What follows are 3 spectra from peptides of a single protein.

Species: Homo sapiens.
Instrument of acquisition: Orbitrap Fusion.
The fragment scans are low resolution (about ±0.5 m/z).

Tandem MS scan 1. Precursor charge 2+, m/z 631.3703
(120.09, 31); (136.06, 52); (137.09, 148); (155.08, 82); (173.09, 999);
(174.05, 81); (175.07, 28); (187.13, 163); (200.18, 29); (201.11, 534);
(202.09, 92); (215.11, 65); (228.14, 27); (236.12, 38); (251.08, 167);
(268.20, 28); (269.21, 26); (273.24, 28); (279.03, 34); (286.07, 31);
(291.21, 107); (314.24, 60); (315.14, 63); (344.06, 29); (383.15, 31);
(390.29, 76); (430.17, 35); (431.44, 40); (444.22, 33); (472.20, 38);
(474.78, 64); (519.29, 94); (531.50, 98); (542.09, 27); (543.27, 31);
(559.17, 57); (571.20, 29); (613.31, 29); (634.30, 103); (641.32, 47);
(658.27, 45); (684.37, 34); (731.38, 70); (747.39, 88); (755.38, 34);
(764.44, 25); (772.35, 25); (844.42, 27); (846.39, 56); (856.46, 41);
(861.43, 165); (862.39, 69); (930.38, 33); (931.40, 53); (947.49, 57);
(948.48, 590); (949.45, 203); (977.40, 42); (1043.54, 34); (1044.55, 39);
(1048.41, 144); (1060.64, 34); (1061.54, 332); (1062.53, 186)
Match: SLLSNLDEVK(+8)K(+8)
Probability correct: 0.99
Fragment annotation:
y1	155.08
y2	291.21
y3	390.29
y4	519.29
y5	634.30
y6	747.39
y7	861.43
y8	948.48
y8(2+)	474.78
y9	1061.54
y9(2+)	531.50
b2	201.11
b3	314.24
y1-H2O	137.09
y2-H2O	273.24
y8-H2O	930.38
y8-NH3	931.40
y9-H2O	1043.54
y9-NH3	1044.55
b4-H2O	383.15
a2	173.09
a3	286.07
y7 isotope	862.39
y8 isotope	949.45
y9 isotope	1062.53

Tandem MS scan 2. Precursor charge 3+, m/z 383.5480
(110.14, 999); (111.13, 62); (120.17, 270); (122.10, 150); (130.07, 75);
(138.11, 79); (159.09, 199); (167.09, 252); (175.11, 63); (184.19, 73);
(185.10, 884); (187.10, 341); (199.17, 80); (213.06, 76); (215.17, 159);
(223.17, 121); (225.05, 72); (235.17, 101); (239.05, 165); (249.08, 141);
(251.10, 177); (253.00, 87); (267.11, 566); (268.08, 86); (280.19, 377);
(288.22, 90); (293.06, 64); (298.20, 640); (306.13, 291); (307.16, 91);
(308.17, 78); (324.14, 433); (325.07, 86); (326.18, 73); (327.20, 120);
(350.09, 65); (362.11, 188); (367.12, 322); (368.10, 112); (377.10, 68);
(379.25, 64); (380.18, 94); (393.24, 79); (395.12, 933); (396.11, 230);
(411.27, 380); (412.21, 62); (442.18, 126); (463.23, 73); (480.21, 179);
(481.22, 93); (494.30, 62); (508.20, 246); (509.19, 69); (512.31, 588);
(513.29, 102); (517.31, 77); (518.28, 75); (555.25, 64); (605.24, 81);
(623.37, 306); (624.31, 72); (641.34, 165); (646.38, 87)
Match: HEGALETLLR(+10)
Probability correct: 0.99
Fragment annotation:
y1	185.10
y2	298.20
y3	411.27
y4	512.31
y5	641.34
b2	267.11
b3	324.14
b4	395.12
b5	508.20
y1-H2O	167.09
y2-H2O	280.19
y3-H2O	393.24
y4-H2O	494.30
b2-H2O	249.08
b3-H2O	306.13
b4-H2O	377.10
a2	239.05
Imm-H	110.14
b4 isotope	396.11
y3 isotope	412.21
b5 isotope	509.19
y4 isotope	513.29

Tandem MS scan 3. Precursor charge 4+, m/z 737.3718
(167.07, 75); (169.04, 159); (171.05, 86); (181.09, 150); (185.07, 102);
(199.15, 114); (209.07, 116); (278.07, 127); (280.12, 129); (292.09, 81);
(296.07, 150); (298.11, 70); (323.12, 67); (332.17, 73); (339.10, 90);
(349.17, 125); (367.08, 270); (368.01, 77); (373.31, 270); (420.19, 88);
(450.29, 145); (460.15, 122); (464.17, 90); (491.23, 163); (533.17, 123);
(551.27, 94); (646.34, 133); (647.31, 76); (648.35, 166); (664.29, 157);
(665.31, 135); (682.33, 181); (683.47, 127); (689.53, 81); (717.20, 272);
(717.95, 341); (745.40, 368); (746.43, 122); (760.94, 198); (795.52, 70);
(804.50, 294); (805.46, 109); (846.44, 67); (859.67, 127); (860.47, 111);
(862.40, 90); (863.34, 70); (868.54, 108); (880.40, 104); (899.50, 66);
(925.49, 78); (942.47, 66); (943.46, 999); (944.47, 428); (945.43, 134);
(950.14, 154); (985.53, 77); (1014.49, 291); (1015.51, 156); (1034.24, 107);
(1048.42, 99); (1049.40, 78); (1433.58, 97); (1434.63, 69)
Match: EPSAPSIPTPAYQSSPAGGHAPTPPTPAPR(+10)
Probability correct: 0.99
Fragment annotation:
y1	185.07
y4	450.29
y5	551.27
y6	648.35
y7	745.40
y7(2+)	373.31
y8	846.44
y9	943.46
y10	1014.49
y16(2+)	760.94
y17(2+)	804.50
y18(2+)	868.54
y19(2+)	950.14
y20(2+)	985.53
y21(2+)	1034.24
b7	682.33
b9	880.40
b11	1048.42
y1-H2O	167.07
y9-H2O	925.49
y17-H2O(2+)	795.52
b2-H2O	209.07
b3-H2O	296.07
b4-H2O	367.08
b5-H2O	464.17
b7-H2O	664.29
b9-H2O	862.40
a2	199.15
b4-H2O isotope	368.01
y7 isotope	746.43
y9 isotope	944.47
y10 isotope	1015.51
b11 isotope	1049.40

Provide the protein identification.
Programmed cell death 6-interacting protein (PDCD6IP, Q8WUM4).

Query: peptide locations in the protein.
HEGALETLLR (61-70), SLLSNLDEVKK (554-564), EPSAPSIPTPAYQSSPAGGHAPTPPTPAPR (716-745).

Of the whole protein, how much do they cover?
Coverage 6% (51/868 residues).